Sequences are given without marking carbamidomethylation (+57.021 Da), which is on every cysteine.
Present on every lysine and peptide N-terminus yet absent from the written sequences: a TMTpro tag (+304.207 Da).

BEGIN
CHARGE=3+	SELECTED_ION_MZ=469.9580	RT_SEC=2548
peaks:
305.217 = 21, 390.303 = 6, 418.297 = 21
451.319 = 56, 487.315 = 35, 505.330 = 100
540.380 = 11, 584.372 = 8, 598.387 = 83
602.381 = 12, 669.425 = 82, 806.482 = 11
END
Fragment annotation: y1 +K at 451.319, y2 +F at 598.387, y3 +A at 669.425, y4 +H at 806.482, b1 +L at 418.297, b2 +S at 505.330, b3 +P at 602.381, b2-H2O at 487.315, b3-H2O at 584.372, a1 at 390.303
Leading candidate: LSPHAFK [99%]
Modified residues: only the fixed ones | Chemical formula: C54[13C]14H108N12[15N]4O15 | Theoretical neutral mass: 1406.8531 Da | Matched intensity: 93% | Cleavages seen: 6 of 6 | Stretches of unproven order: none

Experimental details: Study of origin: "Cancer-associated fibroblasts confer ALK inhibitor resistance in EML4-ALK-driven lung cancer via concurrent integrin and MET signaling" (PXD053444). Origin (species): Homo sapiens. Sample conditions: run type: fraction series; extract: whole proteome (no phospho-enrichment); tmt channels: vehicle (DMSO) or ALK inhibitor (AL1), monoculture or coculture with fibroblasts, 4 replicates each; fraction: 24. Proteins were proteolysed with trypsin. The mass spectrometer was Q Exactive.